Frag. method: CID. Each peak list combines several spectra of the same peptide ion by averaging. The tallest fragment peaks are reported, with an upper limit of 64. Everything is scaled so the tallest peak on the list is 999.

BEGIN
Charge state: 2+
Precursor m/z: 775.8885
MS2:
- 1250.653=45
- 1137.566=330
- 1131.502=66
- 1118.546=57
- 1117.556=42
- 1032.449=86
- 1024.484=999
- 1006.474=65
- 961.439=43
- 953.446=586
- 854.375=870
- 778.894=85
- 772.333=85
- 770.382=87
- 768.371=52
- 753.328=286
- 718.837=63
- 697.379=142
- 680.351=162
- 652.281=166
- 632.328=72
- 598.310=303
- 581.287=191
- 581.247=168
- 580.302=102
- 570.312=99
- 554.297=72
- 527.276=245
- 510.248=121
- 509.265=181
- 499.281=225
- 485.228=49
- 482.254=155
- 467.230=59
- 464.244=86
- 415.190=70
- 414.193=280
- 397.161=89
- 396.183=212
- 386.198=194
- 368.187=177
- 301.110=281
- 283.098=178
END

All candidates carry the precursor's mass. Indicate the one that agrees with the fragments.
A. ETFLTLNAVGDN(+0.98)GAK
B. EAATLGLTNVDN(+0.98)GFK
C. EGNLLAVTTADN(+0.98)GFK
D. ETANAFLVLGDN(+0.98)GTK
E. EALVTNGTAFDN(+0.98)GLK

Best fit: C
Totals of matched b and y ions: 0 for A, 2 for B, 13 for C, 0 for D and 0 for E.

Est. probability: 0.99
Annotated peaks:
m/z 581.247: y5
m/z 652.281: y6
m/z 753.328: y7
m/z 854.375: y8
m/z 953.446: y9
m/z 1024.484: y10
m/z 1137.566: y11
m/z 1250.653: y12
m/z 301.110: b3
m/z 414.193: b4
m/z 527.276: b5
m/z 598.310: b6
m/z 697.379: b7
m/z 1006.474: y10-H2O
m/z 283.098: b3-H2O
m/z 396.183: b4-H2O
m/z 397.161: b4-NH3
m/z 509.265: b5-H2O
m/z 510.248: b5-NH3
m/z 580.302: b6-H2O
m/z 581.287: b6-NH3
m/z 680.351: b7-NH3
m/z 386.198: a4
m/z 499.281: a5
m/z 570.312: a6
m/z 415.190: b4 isotope